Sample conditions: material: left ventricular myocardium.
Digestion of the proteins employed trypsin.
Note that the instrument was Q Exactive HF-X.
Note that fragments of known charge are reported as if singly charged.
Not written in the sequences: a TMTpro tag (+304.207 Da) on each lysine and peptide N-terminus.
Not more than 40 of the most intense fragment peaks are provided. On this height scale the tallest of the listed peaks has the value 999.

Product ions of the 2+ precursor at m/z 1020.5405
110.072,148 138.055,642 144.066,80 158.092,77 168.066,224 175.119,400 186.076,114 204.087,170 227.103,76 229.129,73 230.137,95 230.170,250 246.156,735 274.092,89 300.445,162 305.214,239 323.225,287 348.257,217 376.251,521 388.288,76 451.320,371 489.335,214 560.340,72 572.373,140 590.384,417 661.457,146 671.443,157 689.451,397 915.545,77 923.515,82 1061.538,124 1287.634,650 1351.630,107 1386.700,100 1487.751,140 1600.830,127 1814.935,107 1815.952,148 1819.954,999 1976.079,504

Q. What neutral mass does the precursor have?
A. 2039.066 Da, obtained as 2 × (m/z − 1.00728).

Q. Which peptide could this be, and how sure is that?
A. ALTVPELTQQM(ox)FDAR [near certain]

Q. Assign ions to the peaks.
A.
246.156	y2
1287.634	y11-64
376.251	b1
590.384	b3
175.119	y1
689.451	b4
305.214	tag ion
348.257	a1
489.335	b2
671.443	b4-18
661.457	a4
572.373	b3-18
1487.751	y13-64
1600.830	y14-64
1061.538	y9-64
1351.630	y11
1386.700	y12-64
158.092	y1-17
915.545	b6
229.129	y2-17

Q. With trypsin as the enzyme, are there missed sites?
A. The peptide contains none.

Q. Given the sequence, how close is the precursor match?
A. m/z calculated: 1020.5414. Resulting error: -0.9 ppm.

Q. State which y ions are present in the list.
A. y1, y2 and y11.

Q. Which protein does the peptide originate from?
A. Tubulin beta-6 chain (TUBB6, Q9BUF5), residues 283 to 297.